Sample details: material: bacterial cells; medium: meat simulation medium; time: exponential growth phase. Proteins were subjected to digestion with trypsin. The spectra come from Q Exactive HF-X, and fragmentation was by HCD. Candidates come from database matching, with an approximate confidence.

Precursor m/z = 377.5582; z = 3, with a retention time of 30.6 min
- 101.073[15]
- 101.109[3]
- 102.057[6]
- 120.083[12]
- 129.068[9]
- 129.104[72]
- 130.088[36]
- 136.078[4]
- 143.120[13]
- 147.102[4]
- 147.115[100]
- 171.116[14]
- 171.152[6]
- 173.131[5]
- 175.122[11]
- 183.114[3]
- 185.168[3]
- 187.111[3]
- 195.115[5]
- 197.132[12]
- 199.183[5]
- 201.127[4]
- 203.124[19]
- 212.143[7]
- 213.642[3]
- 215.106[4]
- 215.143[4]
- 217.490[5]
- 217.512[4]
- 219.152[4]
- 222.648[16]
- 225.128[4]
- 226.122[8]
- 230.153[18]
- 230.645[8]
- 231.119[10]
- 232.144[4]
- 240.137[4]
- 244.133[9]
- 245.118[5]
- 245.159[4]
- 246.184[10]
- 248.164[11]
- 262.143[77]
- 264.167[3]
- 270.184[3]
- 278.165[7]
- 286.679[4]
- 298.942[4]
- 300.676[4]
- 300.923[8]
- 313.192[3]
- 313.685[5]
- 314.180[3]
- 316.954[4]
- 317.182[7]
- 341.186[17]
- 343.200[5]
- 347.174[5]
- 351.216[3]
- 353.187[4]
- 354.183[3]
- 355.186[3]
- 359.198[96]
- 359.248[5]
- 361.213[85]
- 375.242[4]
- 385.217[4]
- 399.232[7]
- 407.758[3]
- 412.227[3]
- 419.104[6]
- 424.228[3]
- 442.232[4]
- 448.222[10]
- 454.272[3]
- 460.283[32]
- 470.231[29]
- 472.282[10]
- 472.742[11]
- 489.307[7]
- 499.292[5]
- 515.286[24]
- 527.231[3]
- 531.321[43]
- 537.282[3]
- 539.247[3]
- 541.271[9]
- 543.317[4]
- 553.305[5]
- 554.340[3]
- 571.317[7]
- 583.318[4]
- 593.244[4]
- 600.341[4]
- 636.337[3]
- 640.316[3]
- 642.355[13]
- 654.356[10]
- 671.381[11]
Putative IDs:
1) TKELQAVVDK (almost certain)
Mods: none
Chemical formula: C49H87N13O17
Calculated mass: 1129.6343 Da
Precursor mass error: +16.3 ppm
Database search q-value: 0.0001
Protein's organism: Brochothrix thermosphacta
Neutral mass: 1129.653 Da
Order not fixed by the main ion series: T1-K2
Peaks accounted for: y1 = 147.12 | b3 = 359.20 | y3 = 361.21 | y2 = 262.14 | y1-H2O = 129.10 | y5 = 531.32 | y1-NH3 = 130.09 | y4 = 460.28 | b2 = 230.15 | b3-H2O = 341.19 | imm. Q = 101.07 | int. AV = 171.12 | y6-NH3 = 642.36 | int. AV-CO = 143.12 | b6 = 671.38 | b4 = 472.28 | b6-NH3 = 654.36 | y2-H2O = 244.13 | y4++ = 230.65 | b2-H2O = 212.14 | imm. E = 102.06 | y2-NH3 = 245.12 | int. KELQ = 499.29 | y3-H2O = 343.20 | int. ELQA = 442.23 | b5 = 600.34 | b5++ = 300.68 | int. VD = 215.11 | b5-NH3 = 583.32 | imm. K = 101.11 | b4-H2O = 454.27 | int. LQA = 313.19 | int. AVV = 270.18 | int. VD-CO = 187.11